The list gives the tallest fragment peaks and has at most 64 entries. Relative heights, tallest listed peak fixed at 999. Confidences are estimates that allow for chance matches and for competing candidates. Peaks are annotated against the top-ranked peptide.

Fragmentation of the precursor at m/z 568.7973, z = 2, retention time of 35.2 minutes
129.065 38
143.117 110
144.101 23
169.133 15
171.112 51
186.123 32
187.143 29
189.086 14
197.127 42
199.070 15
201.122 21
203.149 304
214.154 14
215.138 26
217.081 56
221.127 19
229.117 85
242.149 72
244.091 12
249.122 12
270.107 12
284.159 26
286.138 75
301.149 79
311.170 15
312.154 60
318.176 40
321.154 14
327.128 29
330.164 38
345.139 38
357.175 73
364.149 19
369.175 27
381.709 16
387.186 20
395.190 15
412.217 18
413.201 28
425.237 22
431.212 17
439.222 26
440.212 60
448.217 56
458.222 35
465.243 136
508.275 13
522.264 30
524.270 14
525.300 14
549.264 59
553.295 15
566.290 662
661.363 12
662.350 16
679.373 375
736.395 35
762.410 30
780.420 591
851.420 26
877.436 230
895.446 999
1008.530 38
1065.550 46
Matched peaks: y(7) (895.446); y(4) (566.290); y(6) (780.420); y(5) (679.373); y(1) (203.149); y(7)-H2O (877.436); y(3) (465.243); internal-GI-CO (143.117); internal-ID (229.117); y(2)-NH3 (301.149); internal-GID (286.138); b(4) (357.175); b(3) (242.149); b(5)-H2O (440.212); internal-IDT-H2O (312.154); y(4)-NH3 (549.264); y(3)-NH3 (448.217); internal-DT (217.081); internal-GI (171.112); y(9) (1065.550); internal-TI-H2O (197.127); y(2) (318.176); internal-IDT (330.164); y(8) (1008.530); b(2) (129.065); b(5) (458.222); y(1)-NH3 (186.123); y(6)-H2O (762.410); internal-TI-CO (187.143); y(7)-H2O++ (439.222); internal-TI (215.138); internal-ID-CO (201.122); internal-GIDT (387.186); internal-TFD (364.149); internal-TF-CO (221.127); internal-DTIT (431.212); y(5)-NH3 (662.350); y(6)-H2O++ (381.709); internal-DT-H2O (199.070); b(6)-H2O (553.295); a(3) (214.154); internal-DT-CO (189.086); y(9)-H2O++ (524.270); internal-TF (249.122); y(5)-H2O (661.363)
Putative IDs:
* AGIDTITFDR(+28.03) - probable
PTMs: dimethylation on R10 | Molecular formula: C50H81N13O17 | Error: -6.4 ppm | Share of listed intensity explained: 92% | Cleavages seen: 9 of 9 | Protein: Large ribosomal subunit protein uL18 (rplR, A5FN05) | Residues: 84-93 | Species: Flavobacterium johnsoniae | Neutral mass: 1135.580 Da

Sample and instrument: Sample source (organism): Flavobacterium johnsoniae UW101. Experimental condition: strain: UW101; material: soluble fraction; extract: SDS-PAGE gel bands, trypsin digest. Protease for the digest: trypsin. The instrument was Orbitrap Fusion Lumos.